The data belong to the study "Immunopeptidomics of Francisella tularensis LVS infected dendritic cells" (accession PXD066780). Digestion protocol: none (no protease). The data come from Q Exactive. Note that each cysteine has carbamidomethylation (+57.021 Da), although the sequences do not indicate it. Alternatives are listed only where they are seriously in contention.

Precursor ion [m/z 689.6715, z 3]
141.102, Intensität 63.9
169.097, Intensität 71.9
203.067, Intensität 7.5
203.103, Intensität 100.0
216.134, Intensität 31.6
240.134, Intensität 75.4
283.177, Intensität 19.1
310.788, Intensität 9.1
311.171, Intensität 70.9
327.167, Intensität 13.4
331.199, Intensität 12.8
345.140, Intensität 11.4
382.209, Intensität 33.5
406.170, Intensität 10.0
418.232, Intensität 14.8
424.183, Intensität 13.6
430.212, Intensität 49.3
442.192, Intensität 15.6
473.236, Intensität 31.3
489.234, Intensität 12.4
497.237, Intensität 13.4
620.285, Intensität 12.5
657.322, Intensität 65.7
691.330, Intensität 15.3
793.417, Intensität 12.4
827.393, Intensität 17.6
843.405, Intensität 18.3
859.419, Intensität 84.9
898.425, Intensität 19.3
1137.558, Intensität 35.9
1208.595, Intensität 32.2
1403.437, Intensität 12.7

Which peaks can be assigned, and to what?
203.10 (y2), 331.20 (y3), 418.23 (y4), 620.29 (y6), 691.33 (y7), 859.42 (y9), 430.21 (y9++), 843.41 (y18++), 169.10 (b2), 240.13 (b3), 311.17 (b4), 382.21 (b5), 1137.56 (b13), 1208.60 (b14), 657.32 (y14-H2O++), 141.10 (a2), 283.18 (a4), 203.07 (internal SD), 216.13 (internal KS), 327.17 (internal PAAS), 345.14 (internal SDAA), 442.19 (internal PAASD)

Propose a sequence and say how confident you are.
1) APAAAGPEAKSDAAPAASDSKPS | 99%

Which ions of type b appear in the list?
b2, b3, b4, b5, b13 and b14.

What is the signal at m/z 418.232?
The annotation at m/z 418.232 is y4, which stands for the last 4 residues (SKPS), charge 1+.